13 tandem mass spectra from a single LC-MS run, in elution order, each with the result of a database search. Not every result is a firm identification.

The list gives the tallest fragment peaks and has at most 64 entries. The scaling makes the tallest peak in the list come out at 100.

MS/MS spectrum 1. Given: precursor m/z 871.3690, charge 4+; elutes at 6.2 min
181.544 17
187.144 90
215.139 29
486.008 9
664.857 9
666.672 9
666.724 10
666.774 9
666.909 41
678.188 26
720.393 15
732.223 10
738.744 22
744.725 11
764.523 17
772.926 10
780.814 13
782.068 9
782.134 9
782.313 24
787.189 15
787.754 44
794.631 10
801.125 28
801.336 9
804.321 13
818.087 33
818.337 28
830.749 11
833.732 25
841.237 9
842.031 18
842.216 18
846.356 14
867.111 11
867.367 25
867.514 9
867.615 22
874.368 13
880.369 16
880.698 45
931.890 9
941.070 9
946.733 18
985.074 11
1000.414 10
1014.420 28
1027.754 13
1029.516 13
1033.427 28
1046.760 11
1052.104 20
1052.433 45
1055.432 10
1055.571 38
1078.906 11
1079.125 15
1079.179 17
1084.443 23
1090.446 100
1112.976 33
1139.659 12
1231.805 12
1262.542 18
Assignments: y9 = 1029.516, y16(2+) = 874.368, y17(2+) = 931.890, y18(2+) = 1000.414, y20(2+) = 1112.976, y23(2+) = 1262.542, y23(3+) = 842.031, y24(3+) = 880.369, y26(3+) = 946.733, y27(3+) = 985.074, y30(3+) = 1052.104, b2 = 215.139, b31(3+) = 1079.125, y19-H2O(2+) = 1055.432, a2 = 187.144, precursor-NH3(4+) = 867.111, precursor-NH3(4+) isotope = 867.367, precursor-NH3(4+) 2nd isotope = 867.615, y24(3+) isotope = 880.698, y30(3+) isotope = 1052.433
Shortlist: {"TLNGGSDAQDGNQPQHN(deam)GESNEDSKDNHEASTK": 0.65, "TLNGGSDAQDGNQPQHNGESN(deam)EDSKDNHEASTK": 0.10}
The doubt is over which residue is modified.

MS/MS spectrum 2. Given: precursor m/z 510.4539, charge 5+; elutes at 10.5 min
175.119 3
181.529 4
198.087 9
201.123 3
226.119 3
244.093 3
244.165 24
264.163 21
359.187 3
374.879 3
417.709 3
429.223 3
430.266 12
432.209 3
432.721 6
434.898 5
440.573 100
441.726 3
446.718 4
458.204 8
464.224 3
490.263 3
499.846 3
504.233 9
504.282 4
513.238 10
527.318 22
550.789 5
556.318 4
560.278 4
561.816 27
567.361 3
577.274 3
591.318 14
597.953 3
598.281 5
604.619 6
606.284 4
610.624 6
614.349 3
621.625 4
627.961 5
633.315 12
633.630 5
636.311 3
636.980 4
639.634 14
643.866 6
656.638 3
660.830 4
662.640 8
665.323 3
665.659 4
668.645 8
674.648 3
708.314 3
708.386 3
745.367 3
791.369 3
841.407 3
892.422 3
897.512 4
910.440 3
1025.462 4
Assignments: y2 = 244.165, y4 = 430.266, y5 = 527.318, y5(2+) = 264.163, y6 = 614.349, b8 = 910.440, b9 = 1025.462, b9(2+) = 513.238, b20(3+) = 674.648, b7-H2O = 745.367, b8-H2O = 892.422, b8-H2O(2+) = 446.718, b9-H2O(2+) = 504.233, N(deam)GA internal = 244.093
Shortlist: {"EGHDKPVFN(deam)GAGKPHSSTSSPSVPK": 0.90}
Calculated mass: 2547.2354 Da; Intensity explained: 26%

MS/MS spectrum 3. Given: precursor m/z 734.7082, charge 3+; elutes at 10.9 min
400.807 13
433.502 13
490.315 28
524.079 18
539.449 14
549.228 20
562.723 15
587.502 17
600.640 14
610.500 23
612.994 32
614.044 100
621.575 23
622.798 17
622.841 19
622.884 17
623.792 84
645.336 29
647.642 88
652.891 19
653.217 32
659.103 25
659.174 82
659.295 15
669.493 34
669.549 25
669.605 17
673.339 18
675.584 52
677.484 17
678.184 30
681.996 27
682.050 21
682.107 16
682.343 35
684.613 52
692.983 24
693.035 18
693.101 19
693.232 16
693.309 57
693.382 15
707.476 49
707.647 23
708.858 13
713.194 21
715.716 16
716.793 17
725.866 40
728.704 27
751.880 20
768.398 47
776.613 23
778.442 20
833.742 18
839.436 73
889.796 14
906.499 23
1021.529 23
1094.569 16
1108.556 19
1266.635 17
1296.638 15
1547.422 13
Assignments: y7 = 778.442, y9 = 906.499, y10 = 1021.529, y11 = 1108.556, y13 = 1266.635, y14(2+) = 682.343, b8 = 768.398, b9 = 839.436, b12 = 1094.569, y14-H2O(2+) = 673.339, y15-H2O(2+) = 708.858, precursor-H2O(3+) = 728.704
Shortlist: {"RPVSGVGDAPGTSN(deam)GATVSSTKR": 0.90}
Calculated mass: 2201.1036 Da; Intensity explained: 18%

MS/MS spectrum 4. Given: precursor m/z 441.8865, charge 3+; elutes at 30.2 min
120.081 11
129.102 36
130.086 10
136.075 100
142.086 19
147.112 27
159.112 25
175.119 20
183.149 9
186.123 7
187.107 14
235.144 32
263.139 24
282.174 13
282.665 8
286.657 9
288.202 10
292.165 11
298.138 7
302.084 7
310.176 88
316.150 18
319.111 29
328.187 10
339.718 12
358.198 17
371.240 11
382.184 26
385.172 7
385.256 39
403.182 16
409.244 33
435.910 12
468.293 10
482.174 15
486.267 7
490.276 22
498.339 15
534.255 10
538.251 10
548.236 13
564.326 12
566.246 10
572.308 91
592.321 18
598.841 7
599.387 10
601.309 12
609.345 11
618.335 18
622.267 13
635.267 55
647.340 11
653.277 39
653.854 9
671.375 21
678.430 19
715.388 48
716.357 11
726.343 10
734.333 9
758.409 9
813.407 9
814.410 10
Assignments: y1 = 147.112, y2 = 310.176, y3 = 409.244, y4 = 572.308, y4(2+) = 286.657, y5 = 671.375, y6 = 758.409, b2 = 316.150, b3 = 403.182, b4 = 566.246, b5 = 653.277, y1-H2O = 129.102, y1-NH3 = 130.086, y2-H2O = 292.165, b2-H2O = 298.138, b3-H2O = 385.172, b4-H2O = 548.236, b5-H2O = 635.267, b6-H2O = 734.333, a1 = 159.112, a4 = 538.251, SV internal = 187.107, VY-CO internal = 235.144, VY internal = 263.139, Y immonium = 136.075
Shortlist: {"K(cm)ESYSVYVYK": 0.75}

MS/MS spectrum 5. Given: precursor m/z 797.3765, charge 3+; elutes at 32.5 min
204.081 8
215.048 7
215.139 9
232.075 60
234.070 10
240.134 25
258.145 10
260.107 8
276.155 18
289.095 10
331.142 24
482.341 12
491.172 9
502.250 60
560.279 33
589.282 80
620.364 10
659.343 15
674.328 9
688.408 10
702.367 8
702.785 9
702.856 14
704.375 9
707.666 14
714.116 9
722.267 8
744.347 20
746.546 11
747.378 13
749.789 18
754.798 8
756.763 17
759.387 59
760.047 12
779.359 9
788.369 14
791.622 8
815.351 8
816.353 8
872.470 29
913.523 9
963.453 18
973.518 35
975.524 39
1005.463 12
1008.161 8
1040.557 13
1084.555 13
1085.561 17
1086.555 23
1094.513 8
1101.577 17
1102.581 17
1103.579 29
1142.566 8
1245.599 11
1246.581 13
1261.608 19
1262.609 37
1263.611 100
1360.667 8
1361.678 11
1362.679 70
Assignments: y2 = 276.155, y4 = 502.250, y5 = 589.282, y6 = 702.367, y7 = 759.387, y8 = 872.470, y9 = 973.518, y10 = 1101.577, y11 = 1261.608, y12 = 1360.667, y2-H2O = 258.145, y10-NH3 = 1084.555, AC(cam)V internal = 331.142, AC(cam)VC(cam) internal = 491.172, y10-NH3 isotope = 1085.561, y10-NH3 2nd isotope = 1086.555, y10 isotope = 1102.581, y10 2nd isotope = 1103.579, y11 isotope = 1262.609, y11 2nd isotope = 1263.611, y12 isotope = 1361.678, y12 2nd isotope = 1362.679
Shortlist: {"SDYAGFRAC(cam)VC(cam)QTLGISPEEK selected as M+2": 0.90}
Calculated mass: 2387.0886 Da; Intensity explained: 55%

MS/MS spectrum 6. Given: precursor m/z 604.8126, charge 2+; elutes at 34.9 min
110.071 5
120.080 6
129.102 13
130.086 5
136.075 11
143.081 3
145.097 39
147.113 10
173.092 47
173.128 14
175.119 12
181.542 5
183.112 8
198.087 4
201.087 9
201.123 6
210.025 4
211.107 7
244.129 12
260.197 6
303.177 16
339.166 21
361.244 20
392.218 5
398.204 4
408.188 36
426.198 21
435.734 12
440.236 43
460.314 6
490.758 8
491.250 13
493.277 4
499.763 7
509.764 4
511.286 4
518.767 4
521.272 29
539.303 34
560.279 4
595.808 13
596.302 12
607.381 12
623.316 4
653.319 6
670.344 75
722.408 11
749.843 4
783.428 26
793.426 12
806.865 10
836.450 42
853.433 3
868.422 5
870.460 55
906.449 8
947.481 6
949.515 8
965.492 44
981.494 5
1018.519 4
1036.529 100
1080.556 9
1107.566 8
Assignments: y1 = 175.119, y2 = 303.177, y3 = 440.236, y4 = 539.303, y5 = 670.344, y6 = 783.428, y6(2+) = 392.218, y7 = 870.460, y7(2+) = 435.734, y8 = 981.494, y8(2+) = 491.250, y9 = 1080.556, b3 = 339.166, b4 = 426.198, b8 = 906.449, y5-NH3 = 653.319, y7-NH3 = 853.433, b2-NH3 = 211.107, b4-H2O = 408.188, b5-H2O = 521.272, a4 = 398.204, precursor-H2O(2+) = 595.808, precursor-NH3(2+) = 596.302, SL-CO internal = 173.128, SL-H2O internal = 183.112, SL internal = 201.123, H immonium = 110.071
Shortlist: {"QVQ(-nh3)SLMVHQR": 0.50, "Q(-nh3)VQSLMVHQR": 0.25}
The doubt is over which residue is modified.

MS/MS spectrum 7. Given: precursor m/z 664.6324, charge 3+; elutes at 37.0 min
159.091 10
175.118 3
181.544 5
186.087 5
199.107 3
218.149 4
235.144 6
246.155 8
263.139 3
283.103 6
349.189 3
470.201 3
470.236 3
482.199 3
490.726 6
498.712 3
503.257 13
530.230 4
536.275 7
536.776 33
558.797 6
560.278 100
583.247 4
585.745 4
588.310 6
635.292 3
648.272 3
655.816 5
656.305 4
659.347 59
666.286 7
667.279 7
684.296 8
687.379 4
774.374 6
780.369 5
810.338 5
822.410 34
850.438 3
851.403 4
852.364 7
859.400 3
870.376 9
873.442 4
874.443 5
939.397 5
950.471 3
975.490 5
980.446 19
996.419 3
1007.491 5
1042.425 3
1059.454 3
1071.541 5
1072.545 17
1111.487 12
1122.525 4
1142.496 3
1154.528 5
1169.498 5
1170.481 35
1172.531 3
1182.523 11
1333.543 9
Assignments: -
Shortlist: no peptide assigned

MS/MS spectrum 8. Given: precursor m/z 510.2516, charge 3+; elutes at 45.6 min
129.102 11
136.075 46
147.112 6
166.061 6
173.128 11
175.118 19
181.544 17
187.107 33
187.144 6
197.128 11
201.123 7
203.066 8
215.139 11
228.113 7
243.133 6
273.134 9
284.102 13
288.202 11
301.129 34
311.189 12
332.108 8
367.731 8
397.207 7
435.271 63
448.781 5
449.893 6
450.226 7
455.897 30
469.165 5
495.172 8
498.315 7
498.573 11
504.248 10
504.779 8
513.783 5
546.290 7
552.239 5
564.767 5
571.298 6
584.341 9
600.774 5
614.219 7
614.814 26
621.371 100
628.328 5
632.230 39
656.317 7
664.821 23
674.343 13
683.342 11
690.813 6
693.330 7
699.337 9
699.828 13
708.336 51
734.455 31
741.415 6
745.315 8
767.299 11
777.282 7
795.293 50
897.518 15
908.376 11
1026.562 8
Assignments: y1 = 175.118, y2 = 288.202, y3 = 435.271, y4 = 621.371, y4(2+) = 311.189, y5 = 734.455, y5(2+) = 367.731, y6 = 897.518, y7 = 1026.562, y7(2+) = 513.783, y8(2+) = 571.298, y9(2+) = 614.814, y10(2+) = 683.342, y10(3+) = 455.897, b2 = 301.129, b5 = 632.230, b6 = 795.293, b7 = 908.376, y7-H2O(2+) = 504.779, y10-H2O(2+) = 674.343, b5-H2O = 614.219, b6-H2O = 777.282, a2 = 273.134, a6 = 767.299, precursor-H2O(3+) = 504.248, SD internal = 203.066, SDE internal = 332.108, HSDE internal = 469.165, SDEY internal = 495.172, Y immonium = 136.075
Shortlist: {"YHSDEYIK(cm)FLR": 0.75}

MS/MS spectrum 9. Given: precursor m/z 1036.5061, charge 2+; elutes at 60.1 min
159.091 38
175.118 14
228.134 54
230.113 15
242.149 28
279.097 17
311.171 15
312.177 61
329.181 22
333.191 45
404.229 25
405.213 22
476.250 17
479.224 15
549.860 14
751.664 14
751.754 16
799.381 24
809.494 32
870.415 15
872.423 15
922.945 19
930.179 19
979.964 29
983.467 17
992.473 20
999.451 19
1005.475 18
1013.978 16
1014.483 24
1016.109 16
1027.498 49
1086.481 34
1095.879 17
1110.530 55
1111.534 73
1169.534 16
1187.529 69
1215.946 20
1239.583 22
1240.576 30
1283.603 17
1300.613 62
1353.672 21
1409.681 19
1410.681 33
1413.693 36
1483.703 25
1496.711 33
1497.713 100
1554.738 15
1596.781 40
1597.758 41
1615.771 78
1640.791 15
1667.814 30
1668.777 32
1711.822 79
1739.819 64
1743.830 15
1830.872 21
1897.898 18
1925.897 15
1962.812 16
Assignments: -
Shortlist: unknown

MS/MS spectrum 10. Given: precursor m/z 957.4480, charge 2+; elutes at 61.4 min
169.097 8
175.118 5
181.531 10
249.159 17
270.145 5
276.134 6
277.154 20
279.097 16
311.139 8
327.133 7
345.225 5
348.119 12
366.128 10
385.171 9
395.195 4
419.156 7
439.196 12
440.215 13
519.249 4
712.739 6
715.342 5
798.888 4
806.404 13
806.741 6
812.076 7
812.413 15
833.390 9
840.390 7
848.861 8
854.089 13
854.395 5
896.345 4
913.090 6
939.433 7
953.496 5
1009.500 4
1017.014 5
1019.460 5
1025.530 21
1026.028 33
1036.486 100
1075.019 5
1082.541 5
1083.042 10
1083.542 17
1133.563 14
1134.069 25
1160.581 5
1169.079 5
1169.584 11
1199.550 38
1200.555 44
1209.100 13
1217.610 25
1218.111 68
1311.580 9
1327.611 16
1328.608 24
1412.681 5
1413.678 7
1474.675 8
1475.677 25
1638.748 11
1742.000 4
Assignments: y1 = 175.118, y3 = 345.225, y7 = 939.433, y8 = 1036.486, y9 = 1199.550, y10 = 1327.611, y11 = 1474.675, b2 = 277.154, b3 = 440.215, b5 = 715.342, y8-NH3 = 1019.460, a2 = 249.159, YFQ internal = 439.196, y9 isotope = 1200.555, y10 isotope = 1328.608
Shortlist: {"LYYFQYPC(pam)YQEGLR": 0.70}

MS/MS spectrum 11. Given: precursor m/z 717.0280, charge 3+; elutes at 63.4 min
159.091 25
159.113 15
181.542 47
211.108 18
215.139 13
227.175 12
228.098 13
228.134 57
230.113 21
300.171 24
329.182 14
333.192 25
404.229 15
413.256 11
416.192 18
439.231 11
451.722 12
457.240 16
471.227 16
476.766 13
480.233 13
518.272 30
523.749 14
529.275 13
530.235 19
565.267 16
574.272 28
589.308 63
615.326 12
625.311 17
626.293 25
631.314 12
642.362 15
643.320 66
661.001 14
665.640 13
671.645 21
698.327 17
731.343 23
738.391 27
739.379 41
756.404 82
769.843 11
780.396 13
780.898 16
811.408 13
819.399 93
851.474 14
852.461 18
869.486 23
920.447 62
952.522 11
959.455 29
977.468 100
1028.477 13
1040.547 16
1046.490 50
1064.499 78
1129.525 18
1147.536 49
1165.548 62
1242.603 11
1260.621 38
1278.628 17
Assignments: y9(2+) = 471.227, y10 = 1028.477, b2 = 228.134, b2-NH3 = 211.108
Shortlist: {"VQQLKETGHVSGPDGQNPEK selected as M+1": 0.55}

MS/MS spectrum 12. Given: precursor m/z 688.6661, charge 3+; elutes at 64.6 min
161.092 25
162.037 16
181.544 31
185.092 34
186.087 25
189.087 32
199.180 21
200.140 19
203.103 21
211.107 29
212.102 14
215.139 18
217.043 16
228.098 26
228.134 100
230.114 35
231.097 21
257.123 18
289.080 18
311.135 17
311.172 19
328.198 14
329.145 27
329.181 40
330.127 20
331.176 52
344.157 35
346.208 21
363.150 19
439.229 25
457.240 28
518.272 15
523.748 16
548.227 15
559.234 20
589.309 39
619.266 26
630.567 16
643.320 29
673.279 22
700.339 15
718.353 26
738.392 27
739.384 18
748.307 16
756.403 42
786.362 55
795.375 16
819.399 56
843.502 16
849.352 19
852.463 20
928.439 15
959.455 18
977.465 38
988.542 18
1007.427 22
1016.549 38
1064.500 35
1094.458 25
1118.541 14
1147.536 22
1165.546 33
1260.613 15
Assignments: -
Shortlist: unknown

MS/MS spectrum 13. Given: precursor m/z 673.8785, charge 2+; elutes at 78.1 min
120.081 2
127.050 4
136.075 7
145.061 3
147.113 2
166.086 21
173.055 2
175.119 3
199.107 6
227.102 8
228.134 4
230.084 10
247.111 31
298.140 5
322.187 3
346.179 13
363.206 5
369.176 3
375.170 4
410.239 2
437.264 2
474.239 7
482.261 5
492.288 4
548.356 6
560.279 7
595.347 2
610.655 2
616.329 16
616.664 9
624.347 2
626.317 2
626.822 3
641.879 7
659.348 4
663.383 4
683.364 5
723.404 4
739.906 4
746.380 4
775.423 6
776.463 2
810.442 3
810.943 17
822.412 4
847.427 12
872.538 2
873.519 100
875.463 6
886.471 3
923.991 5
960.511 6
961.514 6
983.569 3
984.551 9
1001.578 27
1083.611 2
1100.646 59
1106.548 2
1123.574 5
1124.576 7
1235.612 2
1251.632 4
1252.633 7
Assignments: y1 = 175.119, y2 = 322.187, y4 = 548.356, y5 = 663.383, y6 = 776.463, y7 = 873.519, y7(2+) = 437.264, y8 = 1001.578, y9 = 1100.646, y10(2+) = 624.347, b2 = 247.111, b3 = 346.179, b4 = 474.239, y8-NH3 = 984.551, y9-NH3 = 1083.611, b4-CH4SO = 410.239, precursor-CH4SO(2+) = 641.879, VQ internal = 228.134, M(ox)VQ internal = 375.170, F immonium = 120.081
Shortlist: {"VM(ox)VQPIN(deam)LIFR": 0.99}
Calculated mass: 1345.7428 Da; Intensity explained: 54%

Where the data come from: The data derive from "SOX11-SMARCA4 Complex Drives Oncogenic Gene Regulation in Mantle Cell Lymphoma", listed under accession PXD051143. Species sampled: Homo sapiens. Sample details: strain: JVM2; material: nuclear protein extract; genotype: BioID2-SOX11 fusion; treatment: doxycycline 0.1 ug/mL and biotin 50 uM; time: 24 h; extract: streptavidin pull-down of biotinylated proteins. Enzyme: trypsin. Acquisition: HCD on Orbitrap Fusion Lumos.